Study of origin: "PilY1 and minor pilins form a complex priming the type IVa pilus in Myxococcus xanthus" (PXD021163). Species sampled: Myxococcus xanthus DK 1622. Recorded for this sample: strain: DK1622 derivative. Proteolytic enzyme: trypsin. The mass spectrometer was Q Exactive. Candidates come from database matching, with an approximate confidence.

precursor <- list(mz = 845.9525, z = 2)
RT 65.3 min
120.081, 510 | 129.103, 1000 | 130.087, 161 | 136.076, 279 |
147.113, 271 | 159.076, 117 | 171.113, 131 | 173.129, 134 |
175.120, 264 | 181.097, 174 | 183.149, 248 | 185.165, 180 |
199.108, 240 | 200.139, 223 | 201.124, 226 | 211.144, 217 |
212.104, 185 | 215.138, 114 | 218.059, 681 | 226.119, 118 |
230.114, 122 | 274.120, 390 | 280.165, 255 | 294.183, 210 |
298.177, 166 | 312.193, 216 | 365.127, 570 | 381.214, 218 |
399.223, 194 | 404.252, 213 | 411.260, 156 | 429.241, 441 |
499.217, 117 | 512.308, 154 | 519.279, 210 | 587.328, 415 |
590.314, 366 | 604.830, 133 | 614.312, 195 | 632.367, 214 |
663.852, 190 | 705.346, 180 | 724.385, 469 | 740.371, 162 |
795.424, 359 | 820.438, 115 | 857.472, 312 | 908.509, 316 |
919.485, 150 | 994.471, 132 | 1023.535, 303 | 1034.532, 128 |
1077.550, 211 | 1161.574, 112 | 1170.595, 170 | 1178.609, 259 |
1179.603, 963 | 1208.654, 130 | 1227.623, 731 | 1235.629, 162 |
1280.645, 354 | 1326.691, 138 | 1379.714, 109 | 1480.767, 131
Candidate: LPTVTPYTLN(deam)ADGSLK
Confidence: 99%
Modified residues: deamidation on N10 | Calculated monoisotopic mass: 1689.8825 Da | Precursor mass error: +4.7 ppm | Explained intensity: 38% | Backbone bonds with an ion: 10 of 15 | Species: Myxococcus xanthus | Stretches of unproven order: L1-P2, P6-Y7, T8-L9, G13-L15
Assigned peaks:
129.103: y1-18
130.087: y1-17
136.076: Y immonium
147.113: y1
183.149: a2
211.144: b2
280.165: int. PTV-18
294.183: b3-18
298.177: int. PTV
312.193: b3
399.223: int. PTVT
404.252: y4
411.260: b4
512.308: b5
519.279: y5
590.314: y6
705.346: y7
919.485: y9
1161.574: y11-18
1179.603: y11
1280.645: y12
1379.714: y13
1480.767: y14